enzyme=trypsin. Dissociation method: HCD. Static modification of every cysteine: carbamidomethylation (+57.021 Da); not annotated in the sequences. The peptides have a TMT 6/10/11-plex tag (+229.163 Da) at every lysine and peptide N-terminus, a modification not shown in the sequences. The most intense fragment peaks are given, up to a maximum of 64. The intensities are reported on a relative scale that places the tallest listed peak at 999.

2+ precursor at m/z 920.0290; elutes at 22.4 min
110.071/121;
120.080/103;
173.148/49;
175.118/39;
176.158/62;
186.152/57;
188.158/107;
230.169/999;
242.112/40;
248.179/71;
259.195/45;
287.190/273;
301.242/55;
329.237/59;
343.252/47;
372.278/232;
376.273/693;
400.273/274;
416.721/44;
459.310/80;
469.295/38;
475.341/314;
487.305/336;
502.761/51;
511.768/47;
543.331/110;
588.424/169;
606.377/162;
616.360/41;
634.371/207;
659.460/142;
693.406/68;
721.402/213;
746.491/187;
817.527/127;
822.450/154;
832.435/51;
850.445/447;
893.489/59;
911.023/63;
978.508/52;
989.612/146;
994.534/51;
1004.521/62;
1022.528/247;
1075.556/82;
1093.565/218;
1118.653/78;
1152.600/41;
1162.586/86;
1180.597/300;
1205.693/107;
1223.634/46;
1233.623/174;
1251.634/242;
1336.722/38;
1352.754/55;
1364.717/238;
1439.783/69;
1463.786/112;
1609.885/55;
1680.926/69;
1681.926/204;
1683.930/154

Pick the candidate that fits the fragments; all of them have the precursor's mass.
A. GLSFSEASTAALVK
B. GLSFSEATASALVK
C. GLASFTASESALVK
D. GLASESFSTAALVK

Option B. Number of matched b and y ions: 19 for A, 23 for B, 13 for C and 11 for D.

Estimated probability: 99%
Interpreted peaks: 120.080 is imm. F | 230.169 is intact tag | 259.195 is a1 | 287.190 is b1 | 372.278 is a2 | 376.273 is y1 | 400.273 is b2 | 459.310 is a3 | 469.295 is b3-H2O | 475.341 is y2 | 487.305 is b3 | 588.424 is y3 | 606.377 is a4 | 616.360 is b4-H2O | 634.371 is b4 | 659.460 is y4 | 693.406 is a5 | 721.402 is b5 | 746.491 is y5 | 817.527 is y6 | 822.450 is a6 | 832.435 is b6-H2O | 850.445 is b6 | 911.023 is precursor-H2O(2+) | 989.612 is y8 | 994.534 is a8 | 1004.521 is b8-H2O | 1022.528 is b8 | 1075.556 is b9-H2O | 1093.565 is b9 | 1118.653 is y9 | 1152.600 is a10 | 1162.586 is b10-H2O | 1180.597 is b10 | 1205.693 is y10 | 1223.634 is a11 | 1233.623 is b11-H2O | 1251.634 is b11 | 1336.722 is a12 | 1352.754 is y11 | 1364.717 is b12 | 1439.783 is y12 | 1463.786 is b13